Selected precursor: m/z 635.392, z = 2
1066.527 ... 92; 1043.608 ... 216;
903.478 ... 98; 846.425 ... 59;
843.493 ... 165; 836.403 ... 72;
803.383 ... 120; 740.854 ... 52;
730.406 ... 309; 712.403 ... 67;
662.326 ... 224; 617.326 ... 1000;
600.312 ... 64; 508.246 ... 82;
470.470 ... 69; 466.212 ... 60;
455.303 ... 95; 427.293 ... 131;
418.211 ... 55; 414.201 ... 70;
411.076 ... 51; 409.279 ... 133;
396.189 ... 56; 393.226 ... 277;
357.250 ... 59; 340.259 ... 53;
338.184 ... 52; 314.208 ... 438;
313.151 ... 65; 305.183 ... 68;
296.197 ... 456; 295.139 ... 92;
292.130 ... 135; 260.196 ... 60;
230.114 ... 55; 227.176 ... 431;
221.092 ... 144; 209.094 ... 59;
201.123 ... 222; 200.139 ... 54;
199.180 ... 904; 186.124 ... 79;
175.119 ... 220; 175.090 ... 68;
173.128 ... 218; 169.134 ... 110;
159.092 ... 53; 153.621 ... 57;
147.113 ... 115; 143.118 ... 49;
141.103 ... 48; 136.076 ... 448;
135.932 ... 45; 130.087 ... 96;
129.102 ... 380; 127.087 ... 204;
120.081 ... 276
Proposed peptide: IISIILPSQTGK (confidence 99%)
Modified residues: none | Formula: C58H104N14O17 | Bond coverage: 7 of 11
Ion assignments: {"147.113": "y1", "305.183": "y3", "617.326": "y6", "730.406": "y7", "843.493": "y8", "1043.608": "y10", "227.176": "b2", "314.208": "b3", "427.293": "b4", "129.102": "y1-H2O", "130.087": "y1-NH3", "186.124": "y2-H2O", "712.403": "y7-H2O", "296.197": "b3-H2O", "409.279": "b4-H2O", "199.180": "a2", "173.128": "int. IS-CO", "201.123": "int. IS", "230.114": "int. QT", "295.139": "int. PSQ-H2O", "313.151": "int. PSQ", "340.259": "int. IIL", "414.201": "int. PSQT"}

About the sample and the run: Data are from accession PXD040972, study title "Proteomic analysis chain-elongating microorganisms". Sample details: organism: Clostridium kluyveri-dominated enrichment culture; material: cell pellet; medium: mineral medium. Protein digestion was performed with trypsin. Precursors were fragmented using HCD; instrument: Q Exactive.